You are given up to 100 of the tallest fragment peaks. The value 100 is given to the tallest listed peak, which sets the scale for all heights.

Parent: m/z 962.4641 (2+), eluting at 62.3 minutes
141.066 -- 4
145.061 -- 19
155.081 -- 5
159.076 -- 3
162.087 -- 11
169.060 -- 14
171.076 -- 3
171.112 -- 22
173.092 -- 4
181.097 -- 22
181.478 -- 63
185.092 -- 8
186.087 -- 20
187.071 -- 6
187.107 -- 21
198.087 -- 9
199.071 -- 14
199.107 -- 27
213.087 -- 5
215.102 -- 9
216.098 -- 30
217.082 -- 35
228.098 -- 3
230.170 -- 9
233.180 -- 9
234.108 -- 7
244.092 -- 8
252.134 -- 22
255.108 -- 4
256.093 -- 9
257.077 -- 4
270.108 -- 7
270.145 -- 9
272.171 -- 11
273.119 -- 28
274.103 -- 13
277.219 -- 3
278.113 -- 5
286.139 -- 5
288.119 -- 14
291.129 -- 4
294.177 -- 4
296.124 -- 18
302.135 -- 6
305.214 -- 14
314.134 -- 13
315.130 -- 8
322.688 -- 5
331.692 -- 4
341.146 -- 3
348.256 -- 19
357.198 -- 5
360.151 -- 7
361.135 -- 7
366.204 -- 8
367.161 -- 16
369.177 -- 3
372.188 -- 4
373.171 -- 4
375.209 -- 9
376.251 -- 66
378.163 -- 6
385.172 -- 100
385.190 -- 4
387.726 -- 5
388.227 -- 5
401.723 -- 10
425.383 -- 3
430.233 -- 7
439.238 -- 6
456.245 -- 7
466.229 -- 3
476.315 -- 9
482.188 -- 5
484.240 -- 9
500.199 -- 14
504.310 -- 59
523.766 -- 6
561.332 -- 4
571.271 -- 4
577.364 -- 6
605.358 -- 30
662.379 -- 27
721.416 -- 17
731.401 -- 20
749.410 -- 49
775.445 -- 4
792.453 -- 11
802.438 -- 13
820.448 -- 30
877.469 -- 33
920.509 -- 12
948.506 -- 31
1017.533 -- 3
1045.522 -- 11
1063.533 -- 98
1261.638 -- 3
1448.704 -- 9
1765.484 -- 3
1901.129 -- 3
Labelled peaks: 234.11 (y2), 291.13 (y3), 378.16 (y4), 376.25 (b1), 504.31 (b2), 605.36 (b3), 662.38 (b4), 749.41 (b5), 820.45 (b6), 877.47 (b7), 948.51 (b8), 1063.53 (b9), 1261.64 (b11), 216.10 (y2-H2O), 217.08 (y2-NH3), 273.12 (y3-H2O), 274.10 (y3-NH3), 360.15 (y4-H2O), 361.14 (y4-NH3), 731.40 (b5-H2O), 802.44 (b6-H2O), 1045.52 (b9-H2O), 348.26 (a1), 476.32 (a2), 577.36 (a3), 721.42 (a5), 792.45 (a6), 920.51 (a8), 141.07 (internal TG-H2O), 145.06 (internal GS), 155.08 (internal TA-H2O), 159.08 (internal TG), 171.11 (internal PT-CO), 173.09 (internal TA), 181.10 (internal PT-H2O), 185.09 (internal DP-CO), 186.09 (internal GQ), 187.07 (internal AD), 187.11 (internal VS), 199.11 (internal PT), 213.09 (internal DP), 215.10 (internal DV), 244.09 (internal GAD), 252.13 (internal PTA-H2O), 270.11 (internal TAD-H2O), 270.15 (internal PTA), 286.14 (internal ADV), 288.12 (internal TAD), 296.12 (internal DPT-H2O), 302.14 (internal DVS), 314.13 (internal DPT), 315.13 (internal AGAD), 341.15 (internal GADP), 372.19 (internal VSGQ), 373.17 (internal ADVS), 385.17 (internal ADPT), 484.24 (internal PTADV), 571.27 (internal PTADVS), 305.21 (tag ion)
Rank 1: (+304.21)-AQTGSAGADPTADVSGQS
Match confidence: 0.99
PTMs: a TMTpro tag on the N-terminus
Mass error: -0.3 ppm
Share of listed intensity explained: 77%
Backbone bonds with an ion: 13 of 17
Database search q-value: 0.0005
From protein: CLIP-associating protein 2 (Clasp2, Q8BRT1)
Residues: 1269-1286
Precursor neutral mass: 1922.914 Da
Order not shown by the fragments: P10-T11, A12-V14, Q17-S18

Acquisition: Species in the dataset: Homo sapiens and Mus musculus. Protein cleavage by trypsin. The instrument was Orbitrap Eclipse, and the fragmentation method was HCD.